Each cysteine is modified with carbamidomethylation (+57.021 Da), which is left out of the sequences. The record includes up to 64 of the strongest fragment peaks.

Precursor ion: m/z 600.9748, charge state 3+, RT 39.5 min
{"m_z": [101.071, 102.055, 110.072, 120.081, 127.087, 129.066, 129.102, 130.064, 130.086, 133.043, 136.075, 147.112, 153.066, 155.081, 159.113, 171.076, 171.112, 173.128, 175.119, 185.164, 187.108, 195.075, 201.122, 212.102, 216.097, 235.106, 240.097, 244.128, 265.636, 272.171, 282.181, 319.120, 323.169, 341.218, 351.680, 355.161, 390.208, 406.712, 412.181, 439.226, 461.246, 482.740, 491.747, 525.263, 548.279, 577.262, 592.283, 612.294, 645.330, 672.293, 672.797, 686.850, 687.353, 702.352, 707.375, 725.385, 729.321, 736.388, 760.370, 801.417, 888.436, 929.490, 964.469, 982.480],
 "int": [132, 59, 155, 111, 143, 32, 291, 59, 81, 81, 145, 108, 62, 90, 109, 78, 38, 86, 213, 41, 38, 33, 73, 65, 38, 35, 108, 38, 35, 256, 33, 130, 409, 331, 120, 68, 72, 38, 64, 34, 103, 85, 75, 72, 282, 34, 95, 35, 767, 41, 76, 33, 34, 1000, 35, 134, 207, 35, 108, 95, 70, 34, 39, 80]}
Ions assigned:
ion	m/z
y1 +R	175.119
y3 +SQ	390.208
y4 +A	461.246
y5 +S	548.279
y6 +P	645.330
y6^2	323.169
y7 +G	702.352
y7^2	351.680
y8 +V	801.417
b2 +IG	171.112
b5 +PQQ(deam)	525.263
b6 +S	612.294
b7 +I	725.385
y5-18^2	265.636
b7-18	707.375
b10-18	982.480
int(GP-28)	127.087
int(GP)	155.081
int(SV-28)	159.113
int(SI-28)	173.128
int(SV)	187.108
int(SI)	201.122
int(SQ)	216.097
int(SVG)	244.128
int(PQQ(deam))	355.161
int(GPQQ(deam))	412.181
imm Q	101.071
Peptide call: IGPQQ(deam)SISTSVGPSASQR
Probability: 0.55
Runners-up: IGPQ(deam)QSISTSVGPSASQR, 0.40
Positional isomers that this scan does not fully resolve.
Taxon: Homo sapiens

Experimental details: Derived from Homo sapiens. Conditions of this sample: material: ejaculated spermatozoa. Protease used: trypsin. Fragmentation type: HCD.